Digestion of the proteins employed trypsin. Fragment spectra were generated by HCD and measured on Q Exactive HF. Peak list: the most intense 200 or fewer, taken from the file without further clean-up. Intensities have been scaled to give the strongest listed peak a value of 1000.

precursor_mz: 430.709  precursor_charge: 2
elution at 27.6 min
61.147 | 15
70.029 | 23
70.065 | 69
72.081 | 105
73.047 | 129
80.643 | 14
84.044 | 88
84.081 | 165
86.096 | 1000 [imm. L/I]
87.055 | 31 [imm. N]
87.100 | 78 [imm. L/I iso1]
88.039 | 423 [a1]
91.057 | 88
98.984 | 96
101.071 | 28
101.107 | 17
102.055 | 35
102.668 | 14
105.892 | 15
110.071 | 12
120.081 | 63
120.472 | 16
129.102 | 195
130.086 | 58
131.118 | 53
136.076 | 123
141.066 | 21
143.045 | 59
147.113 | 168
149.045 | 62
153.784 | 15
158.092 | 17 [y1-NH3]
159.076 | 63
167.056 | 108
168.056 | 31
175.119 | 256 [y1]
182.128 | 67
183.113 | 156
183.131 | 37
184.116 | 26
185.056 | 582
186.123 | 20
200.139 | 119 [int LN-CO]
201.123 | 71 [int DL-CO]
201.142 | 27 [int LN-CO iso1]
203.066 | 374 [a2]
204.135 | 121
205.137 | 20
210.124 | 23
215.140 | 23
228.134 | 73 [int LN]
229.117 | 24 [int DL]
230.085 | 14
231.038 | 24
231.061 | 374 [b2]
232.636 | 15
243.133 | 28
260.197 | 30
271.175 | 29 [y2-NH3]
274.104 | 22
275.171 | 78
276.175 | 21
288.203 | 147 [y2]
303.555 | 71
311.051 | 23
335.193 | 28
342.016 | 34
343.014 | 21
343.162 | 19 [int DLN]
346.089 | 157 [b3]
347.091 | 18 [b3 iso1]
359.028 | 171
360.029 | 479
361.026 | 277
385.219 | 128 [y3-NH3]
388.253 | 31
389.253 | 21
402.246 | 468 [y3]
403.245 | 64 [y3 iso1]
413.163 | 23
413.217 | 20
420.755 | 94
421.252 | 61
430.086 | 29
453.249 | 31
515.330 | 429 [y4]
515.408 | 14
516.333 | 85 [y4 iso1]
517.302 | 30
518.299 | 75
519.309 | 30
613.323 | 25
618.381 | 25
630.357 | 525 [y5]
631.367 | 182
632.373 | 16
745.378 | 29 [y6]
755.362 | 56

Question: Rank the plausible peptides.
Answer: DDDLNLR
Match confidence: 0.99

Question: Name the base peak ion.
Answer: The ion imm. L/I gives the peak at m/z 86.096; it corresponds to the immonium ion of leucine or isoleucine.

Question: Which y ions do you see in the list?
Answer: y1, y2, y3, y4, y5 and y6.